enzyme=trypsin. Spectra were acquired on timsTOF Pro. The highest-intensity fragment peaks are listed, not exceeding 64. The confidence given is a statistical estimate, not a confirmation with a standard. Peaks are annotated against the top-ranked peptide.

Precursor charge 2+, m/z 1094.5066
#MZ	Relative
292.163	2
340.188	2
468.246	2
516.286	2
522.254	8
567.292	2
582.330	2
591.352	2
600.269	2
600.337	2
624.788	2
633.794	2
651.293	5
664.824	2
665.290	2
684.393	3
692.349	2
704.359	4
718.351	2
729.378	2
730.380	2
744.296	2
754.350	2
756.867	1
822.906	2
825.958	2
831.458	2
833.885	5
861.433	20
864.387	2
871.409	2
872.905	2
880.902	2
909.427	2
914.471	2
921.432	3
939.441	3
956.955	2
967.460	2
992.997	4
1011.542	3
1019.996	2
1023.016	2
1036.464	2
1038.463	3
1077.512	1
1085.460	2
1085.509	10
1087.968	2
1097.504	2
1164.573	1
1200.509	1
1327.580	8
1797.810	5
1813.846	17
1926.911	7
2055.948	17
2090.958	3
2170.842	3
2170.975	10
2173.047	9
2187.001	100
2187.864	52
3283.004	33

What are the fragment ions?
292.163 = b2, 340.188 = PLE internal, 468.246 = QPLE internal, 522.254 = y4, 600.269 = b10^2, 600.337 = PLEFL internal, 651.293 = y5, 729.378 = PLEFLE internal, 833.885 = b14^2, 861.433 = y7, 921.432 = b8, 1036.464 = b9, 1085.509 = precursor-H2O^2, 1327.580 = b11, 1813.846 = b15, 1926.911 = b16, 2055.948 = b17

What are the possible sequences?
KYLGNDTEDYQPLEFLEN
Est. probability: 99%
Other contenders: n/a

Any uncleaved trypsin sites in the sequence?
1, C-terminal to K1.

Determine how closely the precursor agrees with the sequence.
Error -1.0 ppm vs. calculated m/z 1094.5077.